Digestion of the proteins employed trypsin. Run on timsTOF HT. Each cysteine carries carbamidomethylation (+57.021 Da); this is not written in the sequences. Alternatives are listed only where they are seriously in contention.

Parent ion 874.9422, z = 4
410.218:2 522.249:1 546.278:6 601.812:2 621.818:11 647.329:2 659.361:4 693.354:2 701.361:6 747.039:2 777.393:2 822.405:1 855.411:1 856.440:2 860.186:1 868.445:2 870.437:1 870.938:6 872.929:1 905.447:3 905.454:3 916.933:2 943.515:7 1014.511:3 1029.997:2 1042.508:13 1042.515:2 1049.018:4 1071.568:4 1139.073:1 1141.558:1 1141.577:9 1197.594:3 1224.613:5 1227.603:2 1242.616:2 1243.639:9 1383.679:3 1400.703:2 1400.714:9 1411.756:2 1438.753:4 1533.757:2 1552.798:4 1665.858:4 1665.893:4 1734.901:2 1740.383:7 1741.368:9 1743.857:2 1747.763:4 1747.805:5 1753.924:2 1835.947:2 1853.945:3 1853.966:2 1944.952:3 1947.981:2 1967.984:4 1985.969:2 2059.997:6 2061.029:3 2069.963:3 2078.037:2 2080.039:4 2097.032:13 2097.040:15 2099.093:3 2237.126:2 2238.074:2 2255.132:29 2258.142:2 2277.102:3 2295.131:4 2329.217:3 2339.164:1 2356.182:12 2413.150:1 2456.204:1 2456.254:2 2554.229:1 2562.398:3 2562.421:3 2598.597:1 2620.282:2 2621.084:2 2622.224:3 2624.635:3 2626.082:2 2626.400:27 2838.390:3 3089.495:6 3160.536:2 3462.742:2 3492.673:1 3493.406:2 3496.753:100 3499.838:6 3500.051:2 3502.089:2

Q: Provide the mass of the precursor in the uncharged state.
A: It comes to 3495.740 Da, via (m/z − 1.00728) × 4.

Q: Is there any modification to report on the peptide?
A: Yes, modified as follows: deamidation on Q19.

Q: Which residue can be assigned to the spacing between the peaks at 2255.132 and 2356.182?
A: The step is 101.050; threonine (T) has residue mass 101.048 and matches it.

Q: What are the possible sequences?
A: TGTNDRFIHVTPVNLSTNQ(deam)PTMQGNIIHAYR
Reliability: 85%
Competing matches: TGTNDRFIHVTPVNLSTN(deam)QPTMQGNIIHAYR 10%
Positional isomers that this scan does not fully resolve.

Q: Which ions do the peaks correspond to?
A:
546.278	y4
601.812	y10++
621.818	b11++
659.361	y5
822.405	y14++
868.445	b16-NH3++
870.437	prec-H2O++++
872.929	y15++
905.447	b8
943.515	y8
1014.511	a9
1029.997	y18++
1042.508	b9
1049.018	b19++
1071.568	y9
1139.073	b21-H2O++
1141.577	b10
1224.613	b11-H2O
1242.616	b11
1383.679	y12-NH3
1400.714	y12
1438.753	b13
1552.798	b14
1665.858	b15
1734.901	b16-H2O
1835.947	b17-H2O
1853.945	b17
1944.952	y17
1967.984	b18
2080.039	b19-NH3
2097.032	b19
2237.126	y20-H2O
2238.074	y20-NH3
2255.132	y20
2277.102	b21-H2O
2295.131	b21
2339.164	y21-NH3
2356.182	y21
2554.229	b23
2838.390	b26
3496.753	prec

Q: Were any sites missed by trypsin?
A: missed=1; after R6.

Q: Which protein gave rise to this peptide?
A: T9SS C-terminal target domain-containing protein (D1632_03715, A0A3M7LG42), residues 61 to 91.